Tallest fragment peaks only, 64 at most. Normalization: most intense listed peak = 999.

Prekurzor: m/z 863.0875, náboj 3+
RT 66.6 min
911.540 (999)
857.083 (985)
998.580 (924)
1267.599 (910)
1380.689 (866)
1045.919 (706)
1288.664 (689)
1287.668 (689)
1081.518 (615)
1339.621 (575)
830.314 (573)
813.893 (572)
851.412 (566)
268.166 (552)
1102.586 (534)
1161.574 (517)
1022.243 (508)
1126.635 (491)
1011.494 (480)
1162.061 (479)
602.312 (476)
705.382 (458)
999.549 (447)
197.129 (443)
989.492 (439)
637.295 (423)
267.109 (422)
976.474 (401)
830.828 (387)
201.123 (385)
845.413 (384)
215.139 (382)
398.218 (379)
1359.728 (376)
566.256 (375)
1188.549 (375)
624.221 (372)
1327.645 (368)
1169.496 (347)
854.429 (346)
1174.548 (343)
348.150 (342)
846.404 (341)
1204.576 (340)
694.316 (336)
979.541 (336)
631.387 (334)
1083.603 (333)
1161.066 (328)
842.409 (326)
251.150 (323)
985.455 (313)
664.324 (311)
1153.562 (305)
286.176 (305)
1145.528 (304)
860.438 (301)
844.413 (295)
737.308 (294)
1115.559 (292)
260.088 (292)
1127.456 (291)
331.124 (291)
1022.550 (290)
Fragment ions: none made
Putative IDs: none found
Precursor neutral mass: 2586.241 Da

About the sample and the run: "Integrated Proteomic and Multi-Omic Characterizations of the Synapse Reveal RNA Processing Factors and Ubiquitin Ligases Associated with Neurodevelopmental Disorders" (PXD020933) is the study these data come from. The study covers Homo sapiens and Mus musculus. Recorded for this sample: strain: hiPSC-derived induced neurons; material: induced neurons; time: 3 weeks; extract: postsynaptic density fraction. The proteins had been digested by trypsin. How were the spectra acquired? On Q Exactive, using HCD.